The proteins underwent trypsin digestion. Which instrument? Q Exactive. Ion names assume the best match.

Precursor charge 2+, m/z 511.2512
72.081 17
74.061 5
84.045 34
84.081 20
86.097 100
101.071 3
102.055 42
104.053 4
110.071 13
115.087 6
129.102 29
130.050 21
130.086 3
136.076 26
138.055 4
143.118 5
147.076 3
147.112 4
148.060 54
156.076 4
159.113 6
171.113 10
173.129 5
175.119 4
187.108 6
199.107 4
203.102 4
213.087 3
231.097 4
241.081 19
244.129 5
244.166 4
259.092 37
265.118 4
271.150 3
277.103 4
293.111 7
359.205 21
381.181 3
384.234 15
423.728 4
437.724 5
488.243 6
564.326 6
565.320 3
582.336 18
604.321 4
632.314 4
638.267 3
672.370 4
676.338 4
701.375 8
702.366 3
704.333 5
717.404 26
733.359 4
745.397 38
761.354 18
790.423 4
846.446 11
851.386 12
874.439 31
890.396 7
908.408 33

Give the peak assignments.
immonium T	74.06
immonium E-H2O	84.05
immonium L/I	86.10
immonium E	102.06
y1-H2O	130.05
immonium Y	136.08
a2	143.12
y1	148.06
b2	171.11
internal-PT	199.11
y2-H2O	259.09
internal-TY	265.12
internal-GGR	271.15
y2	277.10
internal-YE	293.11
b4	384.23
b8^2	437.72
b6-H2O	564.33
b6	582.34
y5	638.27
a7	717.40
b7	745.40
a8	846.45
y7	851.39
b8	874.44
y8-H2O	890.40
y8	908.41

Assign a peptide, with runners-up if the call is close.
LGGRPTYEE 0.99

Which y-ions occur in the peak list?
y1, y2, y5, y7 and y8.

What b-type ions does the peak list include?
b2, b4, b6, b7 and b8.

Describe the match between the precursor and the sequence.
Using the theoretical m/z of 511.2511, one obtains an error of +0.2 ppm.

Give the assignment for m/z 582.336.
The peak at m/z 582.336 is the ion b6, which here means the first 6 residues (LGGRPT), charge 1+.